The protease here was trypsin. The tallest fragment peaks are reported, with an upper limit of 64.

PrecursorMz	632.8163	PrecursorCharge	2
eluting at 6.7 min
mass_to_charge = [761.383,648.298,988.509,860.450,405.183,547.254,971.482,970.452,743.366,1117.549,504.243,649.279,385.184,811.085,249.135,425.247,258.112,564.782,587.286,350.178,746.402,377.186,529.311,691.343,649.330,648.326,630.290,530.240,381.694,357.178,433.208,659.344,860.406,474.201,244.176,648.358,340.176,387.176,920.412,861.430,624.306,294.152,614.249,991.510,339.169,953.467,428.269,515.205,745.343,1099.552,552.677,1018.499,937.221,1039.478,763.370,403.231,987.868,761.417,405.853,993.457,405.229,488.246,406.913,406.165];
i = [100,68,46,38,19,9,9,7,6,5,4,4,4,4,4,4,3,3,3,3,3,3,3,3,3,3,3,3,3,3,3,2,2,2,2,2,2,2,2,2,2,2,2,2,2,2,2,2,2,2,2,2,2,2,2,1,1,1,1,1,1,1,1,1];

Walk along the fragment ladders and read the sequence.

The neutral mass of the precursor (m/z 632.8163, 2+) is 1263.618 Da.

Here is the y series, read from the C-terminus and starting from water plus a proton (19.018):
y 433.208: +414.190 = a gap that this step does not resolve
y 547.254: +114.046 = N
y 648.298: +101.044 = T
y 761.383: +113.085 = L/I
y 860.450: +99.067 = V
y 988.509: +128.059 = Q
y 1117.549: +129.040 = E
Interval from the last y ion to the full peptide (MH+): 147.08 = F

The b-ion series, read from the N-terminus, with a start of 1.007 (one proton):
b 405.183: +404.176 = a gap that this step does not resolve
b 504.243: +99.060 = V

From these steps alone: FEQVLTN{414.190}. L = Leu or Ile.

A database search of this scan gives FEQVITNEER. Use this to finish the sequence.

414.190 = EER (calculated 414.186)
Peptide mass: 1263.610 Da (calculated).

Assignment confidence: confident, 99%
Assigned peaks: 761.383: y6+, 648.298: y5+, 988.509: y8+, 860.450: y7+, 405.183: b3+, 547.254: y4+, 971.482: y8-NH3+, 743.366: y6-H2O+, 1117.549: y9+, 504.243: b4+, 258.112: int EQ, 377.186: a3+, 630.290: y5-H2O+, 357.178: int EQV, 433.208: y3+, 624.306: precursor-NH3++, 339.169: int EQV-H2O, 1099.552: y9-H2O+